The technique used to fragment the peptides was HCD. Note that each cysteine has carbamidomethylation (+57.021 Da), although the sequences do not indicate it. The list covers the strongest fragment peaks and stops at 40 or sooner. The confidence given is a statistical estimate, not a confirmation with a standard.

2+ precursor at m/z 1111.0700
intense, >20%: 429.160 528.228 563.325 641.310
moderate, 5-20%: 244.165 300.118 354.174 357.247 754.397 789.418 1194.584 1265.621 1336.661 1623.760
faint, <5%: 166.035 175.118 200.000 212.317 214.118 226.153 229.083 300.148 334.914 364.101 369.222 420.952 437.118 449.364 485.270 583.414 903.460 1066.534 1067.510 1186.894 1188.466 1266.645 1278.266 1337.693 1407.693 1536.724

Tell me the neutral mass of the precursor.
Neutral mass: 2220.125 Da; formula: (m/z − 1.00728) × 2.

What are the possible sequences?
GGVISAISEAAAQYNPEPPPPR
Conf.: 0.99
Lower-ranked matches: none in contention

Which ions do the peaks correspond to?
y1 (175.118), b3 (214.118), y3 (369.222), b6 (485.270), y5 (563.325), y7 (789.418), y8 (903.460), y9 (1066.534), y10 (1194.584), y11 (1265.621), y12 (1336.661), y13 (1407.693), y14 (1536.724), y15 (1623.760)

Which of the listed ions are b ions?
b3 and b6.

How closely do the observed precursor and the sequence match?
The theoretical m/z is 1111.0660, which gives an error of +3.6 ppm.

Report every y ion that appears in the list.
y1, y3, y5, y7, y8, y9, y10, y11, y12, y13, y14 and y15.

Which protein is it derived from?
Calpain small subunit 1 (CAPNS1, P04632), residues 63 to 84.